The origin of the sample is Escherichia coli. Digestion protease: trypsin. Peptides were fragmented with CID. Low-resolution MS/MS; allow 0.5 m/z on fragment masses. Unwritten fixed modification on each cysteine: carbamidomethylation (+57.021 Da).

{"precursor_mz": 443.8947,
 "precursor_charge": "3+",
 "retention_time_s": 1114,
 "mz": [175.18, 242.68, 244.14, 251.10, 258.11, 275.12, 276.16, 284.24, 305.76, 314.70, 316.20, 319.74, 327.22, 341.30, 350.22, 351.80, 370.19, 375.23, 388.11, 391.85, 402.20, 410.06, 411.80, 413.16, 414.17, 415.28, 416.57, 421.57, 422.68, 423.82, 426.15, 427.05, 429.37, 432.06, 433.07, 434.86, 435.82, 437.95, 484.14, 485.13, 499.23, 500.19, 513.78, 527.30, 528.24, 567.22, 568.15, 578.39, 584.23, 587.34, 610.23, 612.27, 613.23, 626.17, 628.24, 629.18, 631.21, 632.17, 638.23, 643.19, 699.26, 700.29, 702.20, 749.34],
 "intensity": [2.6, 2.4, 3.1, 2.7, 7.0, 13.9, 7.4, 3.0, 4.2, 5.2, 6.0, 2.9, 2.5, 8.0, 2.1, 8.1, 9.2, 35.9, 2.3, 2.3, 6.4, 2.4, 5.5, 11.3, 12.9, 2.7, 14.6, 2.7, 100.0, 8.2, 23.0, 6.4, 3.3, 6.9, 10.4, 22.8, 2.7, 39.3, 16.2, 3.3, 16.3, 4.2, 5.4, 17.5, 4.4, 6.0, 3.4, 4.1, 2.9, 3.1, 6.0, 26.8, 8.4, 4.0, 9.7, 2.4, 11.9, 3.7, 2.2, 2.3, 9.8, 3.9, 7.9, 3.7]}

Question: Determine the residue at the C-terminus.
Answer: That is arginine (R).

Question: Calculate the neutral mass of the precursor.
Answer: Result 1328.662 Da; calc: (m/z − 1.00728) × 3.

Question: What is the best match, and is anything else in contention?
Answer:
1. RAGEITAM[Oxidation]AHTR (0.99)

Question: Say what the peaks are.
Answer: 413.16 [y(3)]; 484.14 [y(4)]; 631.21 [y(5)]; 702.20 [y(6)]; 351.80 [y(6)++]; 402.20 [y(7)++]; 587.34 [y(11)++]; 414.17 [b(4)]; 527.30 [b(5)]; 628.24 [b(6)]; 699.26 [b(7)]; 350.22 [b(7)++]; 258.11 [y(2)-H2O]; 341.30 [b(7)-H2O++]; 499.23 [a(5)]; 437.95 [precursor-H2O+++]; 415.28 [b(4) iso1]; 485.13 [y(4) iso1]; 528.24 [b(5) iso1]; 629.18 [b(6) iso1]; 632.17 [y(5) iso1]; 700.29 [b(7) iso1]